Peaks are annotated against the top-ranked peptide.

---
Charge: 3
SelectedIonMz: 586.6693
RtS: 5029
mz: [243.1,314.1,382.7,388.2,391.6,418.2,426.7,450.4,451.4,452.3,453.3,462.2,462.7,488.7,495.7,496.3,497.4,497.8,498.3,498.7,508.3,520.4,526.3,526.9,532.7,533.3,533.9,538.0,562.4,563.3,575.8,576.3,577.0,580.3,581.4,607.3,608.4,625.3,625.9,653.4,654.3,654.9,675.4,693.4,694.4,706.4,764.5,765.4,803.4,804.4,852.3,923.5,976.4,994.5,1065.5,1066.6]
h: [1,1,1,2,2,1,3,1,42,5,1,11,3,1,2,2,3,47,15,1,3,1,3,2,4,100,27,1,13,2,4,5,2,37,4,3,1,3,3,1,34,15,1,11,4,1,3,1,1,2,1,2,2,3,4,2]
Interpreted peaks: 451.4 is y1 | 580.3 is y2 | 693.4 is y3 | 764.5 is y4 | 426.7 is b5^2+ | 923.5 is b6 | 462.2 is b6^2+ | 994.5 is b7 | 497.8 is b7^2+ | 1065.5 is b8 | 533.3 is b8^2+ | 654.3 is b10^2+ | 562.4 is y2-H2O | 625.3 is y9-H2O^2+ | 452.3 is y1 iso1 | 581.4 is y2 iso1 | 694.4 is y3 iso1 | 765.4 is y4 iso1 | 1066.6 is b8 iso1
Hits:
  [TMTpro]-ADFDVAAALEK[TMTpro], 99%
Modifications: a TMTpro tag on the N-terminus and a TMTpro tag on K11
Chemical formula: C67[13C]14H130N14[15N]4O24
Calculated monoisotopic mass: 1756.9856 Da
Precursor mass error: +0.2 ppm
Matched intensity: 72%
Protein: Histidinol dehydrogenase (hisD, A0A291Q5H6)
Residues: 28-38
Taxon: Streptomyces formicae
Measured neutral mass: 1756.986 Da
Order not fixed by the main ion series: A1-V5

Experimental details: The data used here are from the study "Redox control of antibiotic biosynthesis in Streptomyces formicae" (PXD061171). Taxonomy: Streptomyces formicae. Sample details: material: whole-cell biomass; medium: SFM agar; time: 5 days growth. The proteins had been digested by trypsin. Recorded with CID fragmentation (instrument: Orbitrap Eclipse). Fragment masses are of low resolution, good to about 0.5 m/z.